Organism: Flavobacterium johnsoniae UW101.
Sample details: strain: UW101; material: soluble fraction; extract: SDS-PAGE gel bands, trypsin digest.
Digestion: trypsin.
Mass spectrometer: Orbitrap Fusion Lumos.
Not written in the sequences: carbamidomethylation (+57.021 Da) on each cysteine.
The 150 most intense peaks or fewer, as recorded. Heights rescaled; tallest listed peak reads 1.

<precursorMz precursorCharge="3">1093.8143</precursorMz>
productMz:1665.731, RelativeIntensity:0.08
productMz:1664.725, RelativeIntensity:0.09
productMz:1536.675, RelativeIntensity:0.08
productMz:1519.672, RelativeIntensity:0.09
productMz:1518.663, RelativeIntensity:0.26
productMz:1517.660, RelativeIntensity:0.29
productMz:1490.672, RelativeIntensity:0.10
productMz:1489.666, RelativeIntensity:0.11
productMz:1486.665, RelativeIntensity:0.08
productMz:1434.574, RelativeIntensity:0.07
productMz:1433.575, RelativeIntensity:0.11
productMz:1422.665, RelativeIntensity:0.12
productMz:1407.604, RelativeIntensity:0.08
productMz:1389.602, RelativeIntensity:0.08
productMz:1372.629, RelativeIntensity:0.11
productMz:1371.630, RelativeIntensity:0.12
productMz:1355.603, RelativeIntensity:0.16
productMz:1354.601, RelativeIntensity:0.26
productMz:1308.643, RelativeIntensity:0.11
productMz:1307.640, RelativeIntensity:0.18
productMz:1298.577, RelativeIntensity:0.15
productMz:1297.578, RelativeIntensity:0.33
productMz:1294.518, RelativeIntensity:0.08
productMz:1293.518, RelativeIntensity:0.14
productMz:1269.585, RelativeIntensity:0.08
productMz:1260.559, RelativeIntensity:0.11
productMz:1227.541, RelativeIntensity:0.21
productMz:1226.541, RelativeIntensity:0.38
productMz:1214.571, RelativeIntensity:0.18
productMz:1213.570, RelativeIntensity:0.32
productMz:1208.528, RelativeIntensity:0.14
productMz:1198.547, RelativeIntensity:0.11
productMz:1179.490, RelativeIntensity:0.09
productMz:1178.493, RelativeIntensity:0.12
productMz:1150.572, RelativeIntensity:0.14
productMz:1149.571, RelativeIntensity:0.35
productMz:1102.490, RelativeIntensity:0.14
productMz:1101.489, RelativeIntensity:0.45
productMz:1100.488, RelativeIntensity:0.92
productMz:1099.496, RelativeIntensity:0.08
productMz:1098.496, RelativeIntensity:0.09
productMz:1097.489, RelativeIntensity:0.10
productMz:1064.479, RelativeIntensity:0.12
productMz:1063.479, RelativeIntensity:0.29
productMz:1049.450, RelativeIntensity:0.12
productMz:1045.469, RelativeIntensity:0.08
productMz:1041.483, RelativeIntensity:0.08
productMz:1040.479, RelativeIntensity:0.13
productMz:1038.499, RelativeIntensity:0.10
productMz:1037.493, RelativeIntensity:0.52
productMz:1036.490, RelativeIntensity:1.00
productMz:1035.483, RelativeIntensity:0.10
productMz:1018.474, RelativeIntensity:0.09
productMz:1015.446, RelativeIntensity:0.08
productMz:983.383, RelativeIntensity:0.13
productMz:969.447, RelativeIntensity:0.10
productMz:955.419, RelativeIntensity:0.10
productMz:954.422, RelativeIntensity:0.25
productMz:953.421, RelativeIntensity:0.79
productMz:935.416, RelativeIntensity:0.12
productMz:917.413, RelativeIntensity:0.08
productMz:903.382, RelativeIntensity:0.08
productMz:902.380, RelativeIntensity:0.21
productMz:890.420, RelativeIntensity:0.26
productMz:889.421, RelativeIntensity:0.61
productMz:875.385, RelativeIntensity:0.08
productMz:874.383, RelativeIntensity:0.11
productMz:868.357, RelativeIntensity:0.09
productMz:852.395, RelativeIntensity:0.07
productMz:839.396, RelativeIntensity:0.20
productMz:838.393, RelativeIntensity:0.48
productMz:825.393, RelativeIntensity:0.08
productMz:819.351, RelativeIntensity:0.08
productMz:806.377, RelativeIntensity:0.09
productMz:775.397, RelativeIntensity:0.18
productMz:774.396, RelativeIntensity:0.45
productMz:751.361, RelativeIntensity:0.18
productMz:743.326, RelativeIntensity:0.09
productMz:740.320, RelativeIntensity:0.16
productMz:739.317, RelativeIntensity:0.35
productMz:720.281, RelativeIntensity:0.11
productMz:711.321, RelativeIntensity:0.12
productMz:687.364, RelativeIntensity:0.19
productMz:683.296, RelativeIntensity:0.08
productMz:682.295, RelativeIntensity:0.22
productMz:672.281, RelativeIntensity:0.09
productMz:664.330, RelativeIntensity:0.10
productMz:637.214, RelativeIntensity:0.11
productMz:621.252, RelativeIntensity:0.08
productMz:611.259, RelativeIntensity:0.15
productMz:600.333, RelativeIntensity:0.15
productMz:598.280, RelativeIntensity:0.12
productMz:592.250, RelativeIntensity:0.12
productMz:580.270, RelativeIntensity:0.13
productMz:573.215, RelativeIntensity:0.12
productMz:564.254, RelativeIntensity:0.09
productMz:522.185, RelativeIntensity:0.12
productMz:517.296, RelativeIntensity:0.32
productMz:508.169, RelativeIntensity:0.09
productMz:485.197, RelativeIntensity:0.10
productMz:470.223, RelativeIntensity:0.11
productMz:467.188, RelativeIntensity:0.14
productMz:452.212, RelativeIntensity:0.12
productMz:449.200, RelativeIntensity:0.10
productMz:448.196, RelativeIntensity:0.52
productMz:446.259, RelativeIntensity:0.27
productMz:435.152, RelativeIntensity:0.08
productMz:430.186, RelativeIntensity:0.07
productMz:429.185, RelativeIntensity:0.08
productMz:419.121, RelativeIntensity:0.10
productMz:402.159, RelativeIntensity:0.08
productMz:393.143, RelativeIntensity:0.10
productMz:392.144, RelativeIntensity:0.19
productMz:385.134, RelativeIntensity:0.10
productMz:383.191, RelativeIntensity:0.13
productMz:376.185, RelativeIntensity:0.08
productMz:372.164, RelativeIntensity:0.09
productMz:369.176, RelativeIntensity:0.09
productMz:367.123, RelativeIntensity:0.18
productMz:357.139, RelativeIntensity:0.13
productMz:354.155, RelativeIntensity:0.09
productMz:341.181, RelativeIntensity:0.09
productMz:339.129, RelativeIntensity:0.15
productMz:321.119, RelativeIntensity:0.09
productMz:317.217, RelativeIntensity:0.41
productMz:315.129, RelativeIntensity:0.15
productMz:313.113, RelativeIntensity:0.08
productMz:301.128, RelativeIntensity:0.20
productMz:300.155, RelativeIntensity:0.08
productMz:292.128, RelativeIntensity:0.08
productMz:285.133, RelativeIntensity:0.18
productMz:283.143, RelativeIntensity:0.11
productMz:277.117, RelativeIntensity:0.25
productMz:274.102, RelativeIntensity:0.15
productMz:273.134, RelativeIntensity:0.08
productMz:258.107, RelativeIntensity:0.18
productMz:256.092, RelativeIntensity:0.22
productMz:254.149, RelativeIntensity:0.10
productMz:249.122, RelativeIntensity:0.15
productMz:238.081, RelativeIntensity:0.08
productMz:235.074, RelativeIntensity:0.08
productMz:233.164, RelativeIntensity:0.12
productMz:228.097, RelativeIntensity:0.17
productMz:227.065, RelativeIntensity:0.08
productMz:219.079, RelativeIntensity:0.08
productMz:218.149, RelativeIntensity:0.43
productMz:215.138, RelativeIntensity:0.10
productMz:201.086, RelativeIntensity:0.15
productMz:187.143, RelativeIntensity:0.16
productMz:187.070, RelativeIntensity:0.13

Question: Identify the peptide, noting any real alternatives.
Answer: {"GAEGSTIYFHYAGYFEDGTLFDSSM[Oxidation]AEVAK": "confident, 99%"}

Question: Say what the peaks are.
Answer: 218.149: y(2), 256.092: EGS-H2O internal, 258.107: b(3), 274.102: EGS internal, 292.128: YAG internal, 300.155: AEV internal, 315.129: b(4), 317.217: y(3), 372.164: HYA internal, 376.185: y(7) 2+, 392.144: FED internal, 393.143: SSM[Oxidation]A internal, 402.159: b(5), 429.185: HYAG internal, 435.152: SM[Oxidation]AE internal, 446.259: y(4), 448.196: YFH internal, 449.200: YFH internal iso1, 485.197: b(6)-H2O, 517.296: y(5), 598.280: b(7)-H2O, 600.333: y(6)-CH4SO, 611.259: YFHY internal, 664.330: y(6), 687.364: y(7)-CH4SO, 751.361: y(7), 774.396: y(8)-CH4SO, 775.397: y(8)-CH4SO iso1, 838.393: y(8), 839.396: y(8) iso1, 889.421: y(9)-CH4SO, 890.420: y(9)-CH4SO iso1, 935.416: y(9)-H2O, 953.421: y(9), 954.422: y(9) iso1, 955.419: y(9) iso2, 1035.483: a(10), 1036.490: y(10)-CH4SO, 1037.493: y(10)-CH4SO iso1, 1038.499: y(10)-CH4SO iso2, 1045.469: b(10)-H2O, 1063.479: b(10), 1064.479: b(10) iso1, 1100.488: y(10), 1101.489: y(10) iso1, 1102.490: y(10) iso2, 1149.571: y(11)-CH4SO, 1150.572: y(11)-CH4SO iso1, 1198.547: a(11), 1208.528: b(11)-H2O, 1213.570: y(11), 1214.571: y(11) iso1, 1226.541: b(11), 1227.541: b(11) iso1, 1269.585: a(12), 1297.578: b(12), 1298.577: b(12) iso1, 1307.640: y(13)-CH4SO, 1308.643: y(13)-CH4SO iso1, 1354.601: b(13), 1355.603: b(13) iso1, 1371.630: y(13), 1372.629: y(13) iso1, 1422.665: y(14)-CH4SO, 1486.665: y(14), 1489.666: a(14), 1490.672: a(14) iso1, 1517.660: b(14), 1518.663: b(14) iso1, 1519.672: b(14) iso2, 1664.725: b(15), 1665.731: b(15) iso1

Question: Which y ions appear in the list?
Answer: y2, y3, y4, y5, y6, y7, y8, y9, y10, y11, y13 and y14.

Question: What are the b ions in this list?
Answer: b3, b4, b5, b10, b11, b12, b13, b14 and b15.

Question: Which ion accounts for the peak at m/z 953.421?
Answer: m/z 953.421 represents y(9), namely the last 9 residues (DSSMAEVAK), charge 1+.

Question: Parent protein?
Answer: peptidylprolyl isomerase (Fjoh_2367, A5FHB9), residues 260 to 289.